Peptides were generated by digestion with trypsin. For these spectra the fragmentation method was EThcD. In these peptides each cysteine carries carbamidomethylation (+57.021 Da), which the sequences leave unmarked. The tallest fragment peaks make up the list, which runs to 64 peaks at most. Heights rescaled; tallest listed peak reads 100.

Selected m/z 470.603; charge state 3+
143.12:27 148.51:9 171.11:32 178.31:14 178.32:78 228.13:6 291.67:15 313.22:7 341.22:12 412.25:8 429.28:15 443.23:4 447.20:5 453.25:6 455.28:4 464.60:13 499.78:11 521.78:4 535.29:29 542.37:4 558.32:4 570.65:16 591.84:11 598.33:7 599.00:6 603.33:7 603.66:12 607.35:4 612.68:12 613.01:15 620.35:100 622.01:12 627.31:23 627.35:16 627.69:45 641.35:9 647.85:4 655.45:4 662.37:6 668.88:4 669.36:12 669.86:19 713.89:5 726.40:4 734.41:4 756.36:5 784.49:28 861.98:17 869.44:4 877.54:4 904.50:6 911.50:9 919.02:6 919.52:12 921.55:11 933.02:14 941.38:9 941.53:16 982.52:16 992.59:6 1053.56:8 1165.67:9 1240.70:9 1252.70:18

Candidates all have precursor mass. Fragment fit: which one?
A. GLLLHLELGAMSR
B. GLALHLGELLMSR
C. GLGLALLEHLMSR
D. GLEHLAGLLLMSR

Answer C: GLGLALLEHLMSR. For the b, y, c and z ions, the match counts are 5 for A, 6 for B, 22 for C and 6 for D.

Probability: 0.99
Ions assigned: 143.12 a2, 171.11 b2, 228.13 b3, 313.22 a4, 341.22 b4, 412.25 b5, 429.28 c5, 443.23 y7++, 464.60 parent-H2O+++, 499.78 y8++, 535.29 y9++, 542.37 c6, 591.84 y10++, 620.35 y11++, 627.31 z5, 655.45 c7, 668.88 z12++, 756.36 z6, 784.49 c8, 869.44 z7, 921.55 c9, 982.52 z8, 1053.56 z9, 1165.67 c11, 1252.70 c12